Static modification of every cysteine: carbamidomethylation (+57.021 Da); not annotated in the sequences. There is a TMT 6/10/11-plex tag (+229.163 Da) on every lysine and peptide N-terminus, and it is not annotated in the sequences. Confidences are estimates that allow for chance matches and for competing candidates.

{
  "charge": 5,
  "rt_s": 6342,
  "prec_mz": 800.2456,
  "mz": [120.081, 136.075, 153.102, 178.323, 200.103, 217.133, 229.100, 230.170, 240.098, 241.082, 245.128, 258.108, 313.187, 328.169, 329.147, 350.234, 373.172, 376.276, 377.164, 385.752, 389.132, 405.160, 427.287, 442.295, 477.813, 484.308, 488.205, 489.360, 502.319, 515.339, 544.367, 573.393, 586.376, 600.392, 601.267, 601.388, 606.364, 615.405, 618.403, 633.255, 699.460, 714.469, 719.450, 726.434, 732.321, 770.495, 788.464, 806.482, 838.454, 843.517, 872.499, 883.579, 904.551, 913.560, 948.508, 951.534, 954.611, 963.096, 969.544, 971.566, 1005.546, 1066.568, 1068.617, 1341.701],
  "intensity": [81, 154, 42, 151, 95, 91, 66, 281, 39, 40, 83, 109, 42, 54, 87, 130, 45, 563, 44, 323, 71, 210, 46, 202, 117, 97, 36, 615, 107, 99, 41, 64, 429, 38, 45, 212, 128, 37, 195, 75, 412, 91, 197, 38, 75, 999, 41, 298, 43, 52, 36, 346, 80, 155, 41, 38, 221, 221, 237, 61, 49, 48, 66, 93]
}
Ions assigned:
120.081 immonium F
136.075 immonium Y
200.103 int(AQ)
217.133 int(PF-CO)
229.100 int(PM)
230.170 tag ion
240.098 int(QE-H2O)
245.128 int(PF)
258.108 int(QE)
313.187 int(IAQ)
328.169 int(PMV)
329.147 int(AQE)
373.172 int(VGSE)
376.276 y1
389.132 int(CPM)
405.160 int(PFC)
484.308 int(GSK-H2O)
489.360 y2
502.319 int(GSK)
515.339 b3
544.367 int(SKV)
586.376 b4
600.392 y3-H2O
601.267 int(PMVGSE)
601.388 int(GSKV)
615.405 int(LGSK)
618.403 y3
633.255 int(PFCPM)
699.460 b5
719.450 y4
732.321 int(PFCPMV)
770.495 b6
788.464 y5-H2O
806.482 y5
883.579 b7
904.551 b14-H2O^2
913.560 b14^2
951.534 y6-H2O
954.611 b8
963.096 b15^2
969.544 y6
1068.617 y7
1341.701 y10
Best hit: TALALAIAQELGSKVPFCPMVGSEVYSTEIK 99%
Modifications: only the fixed ones; Molecular formula: C172[13C]12H301N38[15N]3O52S2; Mass error: -0.2 ppm; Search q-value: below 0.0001; Protein match: RuvB-like 1 (RUVBL1, Q9Y265); Protein positions: 77-107; Organism: Homo sapiens; Observed mass: 3996.192 Da

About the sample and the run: The sample comes from Homo sapiens. Conditions of this sample: material: cultured cells. Proteins were subjected to digestion with trypsin. Spectra from Orbitrap Fusion Lumos, fragmentation method HCD.